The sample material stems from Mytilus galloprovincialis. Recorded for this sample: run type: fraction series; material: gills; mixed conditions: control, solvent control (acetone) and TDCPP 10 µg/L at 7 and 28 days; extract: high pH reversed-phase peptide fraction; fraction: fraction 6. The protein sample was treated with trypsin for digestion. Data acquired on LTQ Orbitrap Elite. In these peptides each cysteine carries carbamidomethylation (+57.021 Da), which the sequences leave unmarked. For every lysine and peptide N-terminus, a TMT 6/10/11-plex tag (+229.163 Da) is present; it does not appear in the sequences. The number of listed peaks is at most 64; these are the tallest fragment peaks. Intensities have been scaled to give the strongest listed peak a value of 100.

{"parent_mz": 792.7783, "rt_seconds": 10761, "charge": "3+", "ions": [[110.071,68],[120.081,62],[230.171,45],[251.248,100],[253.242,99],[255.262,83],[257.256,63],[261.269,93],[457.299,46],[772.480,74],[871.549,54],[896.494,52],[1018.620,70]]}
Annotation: 110.071 (immonium H) | 120.081 (immonium F) | 230.171 (cleaved tag) | 457.299 (b2) | 772.480 (b5) | 871.549 (b6) | 896.494 (y5) | 1018.620 (b7)
Likeliest peptide: NILTTVFPIHDDEYLK (0.90)
Modifications: only the fixed ones; Calculated monoisotopic mass: 2375.3142 Da; Share of listed intensity explained: 52%; Backbone bonds with an ion: 5 of 15; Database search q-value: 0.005; Protein match: Anoctamin (MGAL_10B083711, A0A8B6EG45); Residues: 145-160; Protein's organism: Mytilus galloprovincialis; Precursor neutral mass: 2375.313 Da; Order taken from the database: N1-I2, L3-T5, P8-D11, D12-K16